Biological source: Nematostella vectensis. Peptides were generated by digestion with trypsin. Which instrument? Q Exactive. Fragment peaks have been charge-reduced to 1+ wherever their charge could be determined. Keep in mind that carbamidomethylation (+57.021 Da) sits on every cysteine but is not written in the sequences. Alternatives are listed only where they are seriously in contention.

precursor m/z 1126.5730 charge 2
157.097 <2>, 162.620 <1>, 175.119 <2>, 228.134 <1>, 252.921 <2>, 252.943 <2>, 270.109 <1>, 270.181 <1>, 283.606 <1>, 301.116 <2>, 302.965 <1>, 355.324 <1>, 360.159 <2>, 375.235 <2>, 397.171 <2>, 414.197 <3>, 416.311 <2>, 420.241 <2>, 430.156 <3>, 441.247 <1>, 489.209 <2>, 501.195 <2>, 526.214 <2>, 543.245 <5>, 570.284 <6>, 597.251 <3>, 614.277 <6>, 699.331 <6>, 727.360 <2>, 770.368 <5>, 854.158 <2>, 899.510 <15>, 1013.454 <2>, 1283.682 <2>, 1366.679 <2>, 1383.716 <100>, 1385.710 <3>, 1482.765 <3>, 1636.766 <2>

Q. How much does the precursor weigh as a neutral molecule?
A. 2251.131 Da, from (m/z − 1.00728) × 2.

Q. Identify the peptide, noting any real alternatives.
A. (carb)-IINGEEAVPNSWPWQLSLR, highly likely

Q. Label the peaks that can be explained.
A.
- b1+, 157.097
- y1+, 175.119
- internal IN, 228.134
- b2+, 270.181
- internal NGE, 301.116
- y3+, 375.235
- internal INGE, 414.197
- internal NGEE, 430.156
- b4+, 441.247
- b5+, 570.284
- b6+, 699.331
- b7+, 770.368
- y7+, 899.510
- y11-NH3+, 1366.679
- y11+, 1383.716
- b14+, 1636.766

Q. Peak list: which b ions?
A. b1, b2, b4, b5, b6, b7 and b14.

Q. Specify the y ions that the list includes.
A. y1, y3, y7 and y11.